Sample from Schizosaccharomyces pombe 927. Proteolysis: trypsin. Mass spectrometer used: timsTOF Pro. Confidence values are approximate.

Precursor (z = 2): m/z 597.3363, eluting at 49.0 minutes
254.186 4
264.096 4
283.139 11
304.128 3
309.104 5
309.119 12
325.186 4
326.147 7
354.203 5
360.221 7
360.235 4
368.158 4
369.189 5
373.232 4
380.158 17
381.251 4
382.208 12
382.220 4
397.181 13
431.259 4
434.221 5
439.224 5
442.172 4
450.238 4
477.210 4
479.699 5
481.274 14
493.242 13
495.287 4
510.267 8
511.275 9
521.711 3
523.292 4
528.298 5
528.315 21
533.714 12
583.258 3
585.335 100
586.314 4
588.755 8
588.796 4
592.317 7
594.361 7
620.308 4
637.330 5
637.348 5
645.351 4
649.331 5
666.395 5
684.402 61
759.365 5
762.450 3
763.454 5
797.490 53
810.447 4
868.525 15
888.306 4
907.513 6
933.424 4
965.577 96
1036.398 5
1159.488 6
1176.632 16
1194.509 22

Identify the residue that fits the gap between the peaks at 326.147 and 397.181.
The interval measures 71.034 and matches alanine (A), residue mass 71.037.

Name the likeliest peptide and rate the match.
NNPALVGPAGVGK
How sure: high, 99%

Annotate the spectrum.
NPA internal at 283.139, b3-NH3 at 309.119, VGPA internal at 325.186, b3 at 326.147, y4 at 360.221, a4 at 369.189, b4-NH3 at 380.158, PALV internal at 381.251, PAGVG internal at 382.208, b4 at 397.181, y5 at 431.259, b5-NH3 at 493.242, b5 at 510.267, y6 at 528.315, y7 at 585.335, b7-NH3 at 649.331, y8 at 684.402, y9 at 797.490, y10 at 868.525, y11 at 965.577

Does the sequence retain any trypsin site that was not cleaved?
There are none.

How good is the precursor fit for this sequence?
Against the calculated m/z of 597.3355, the error is +1.4 ppm.

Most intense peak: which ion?
Ion y7 is the peak at m/z 585.335: the last 7 residues (GPAGVGK), charge 1+.

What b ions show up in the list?
b3, b4 and b5.